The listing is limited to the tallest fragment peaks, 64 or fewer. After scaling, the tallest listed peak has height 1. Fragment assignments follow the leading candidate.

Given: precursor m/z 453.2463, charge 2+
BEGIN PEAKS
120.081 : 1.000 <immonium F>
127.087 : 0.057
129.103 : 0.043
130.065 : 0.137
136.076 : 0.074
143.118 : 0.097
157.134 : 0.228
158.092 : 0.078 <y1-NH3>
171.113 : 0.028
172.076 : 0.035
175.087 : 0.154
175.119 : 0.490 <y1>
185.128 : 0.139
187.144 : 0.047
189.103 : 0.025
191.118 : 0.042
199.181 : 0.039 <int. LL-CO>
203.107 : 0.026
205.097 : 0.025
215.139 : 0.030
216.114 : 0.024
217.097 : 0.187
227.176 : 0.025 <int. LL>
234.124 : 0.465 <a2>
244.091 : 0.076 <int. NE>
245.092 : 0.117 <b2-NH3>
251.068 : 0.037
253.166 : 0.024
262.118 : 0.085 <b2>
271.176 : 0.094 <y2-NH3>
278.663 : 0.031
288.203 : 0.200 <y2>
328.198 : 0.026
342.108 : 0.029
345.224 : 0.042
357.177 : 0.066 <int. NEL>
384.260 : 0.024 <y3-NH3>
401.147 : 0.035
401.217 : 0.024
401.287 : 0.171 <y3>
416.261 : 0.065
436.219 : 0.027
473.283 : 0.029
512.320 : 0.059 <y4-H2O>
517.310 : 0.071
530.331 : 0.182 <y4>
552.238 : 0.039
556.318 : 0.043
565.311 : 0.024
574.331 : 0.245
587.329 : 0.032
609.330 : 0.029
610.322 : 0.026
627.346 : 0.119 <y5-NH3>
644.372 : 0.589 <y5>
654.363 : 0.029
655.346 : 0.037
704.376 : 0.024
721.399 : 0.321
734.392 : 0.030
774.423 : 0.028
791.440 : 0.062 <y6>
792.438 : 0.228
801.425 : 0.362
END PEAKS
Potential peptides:
- NFNELLR, 99%
Modifications: none
Chemical formula: C40H64N12O12
Backbone bonds with an ion: 6 of 6

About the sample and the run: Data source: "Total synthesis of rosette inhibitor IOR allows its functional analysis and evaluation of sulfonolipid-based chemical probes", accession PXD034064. The sample was digested using trypsin.